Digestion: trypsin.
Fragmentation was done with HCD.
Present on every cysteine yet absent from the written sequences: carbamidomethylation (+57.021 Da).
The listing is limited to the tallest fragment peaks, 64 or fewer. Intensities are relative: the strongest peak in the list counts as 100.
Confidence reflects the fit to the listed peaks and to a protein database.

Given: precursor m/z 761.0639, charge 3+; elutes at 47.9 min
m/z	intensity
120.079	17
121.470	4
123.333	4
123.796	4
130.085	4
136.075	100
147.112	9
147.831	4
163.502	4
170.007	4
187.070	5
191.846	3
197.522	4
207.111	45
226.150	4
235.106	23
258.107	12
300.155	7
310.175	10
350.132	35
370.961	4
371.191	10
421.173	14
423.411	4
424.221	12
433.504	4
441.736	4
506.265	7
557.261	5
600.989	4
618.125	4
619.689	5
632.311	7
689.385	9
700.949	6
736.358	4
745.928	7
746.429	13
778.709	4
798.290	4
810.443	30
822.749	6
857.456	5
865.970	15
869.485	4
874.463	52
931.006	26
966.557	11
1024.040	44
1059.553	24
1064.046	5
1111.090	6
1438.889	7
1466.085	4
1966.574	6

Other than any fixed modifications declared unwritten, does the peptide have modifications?
Nope.

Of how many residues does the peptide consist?
Residue count: 19.

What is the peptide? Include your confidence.
YADALQEIIQERNLTVNYK
Assignment confidence: near certain

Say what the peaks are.
y1-NH3 = 130.09; immonium Y = 136.08; y1 = 147.11; int. AD = 187.07; a2 = 207.11; b2 = 235.11; int. QE = 258.11; int. DAL = 300.16; y2 = 310.18; b3 = 350.13; int. LQE = 371.19; b4 = 421.17; y3 = 424.22; y4-NH3 = 506.27; y11²⁺ = 689.39; y12²⁺ = 745.93; y13²⁺ = 810.44; y14-NH3²⁺ = 865.97; y14²⁺ = 874.46; y15²⁺ = 931.01; y17²⁺ = 1024.04; y18²⁺ = 1059.55

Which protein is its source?
Sulfide:quinone oxidoreductase, mitochondrial (SQOR, Q9Y6N5), residues 242 to 260.

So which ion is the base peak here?
The ion immonium Y accounts for m/z 136.075: the immonium ion of tyrosine.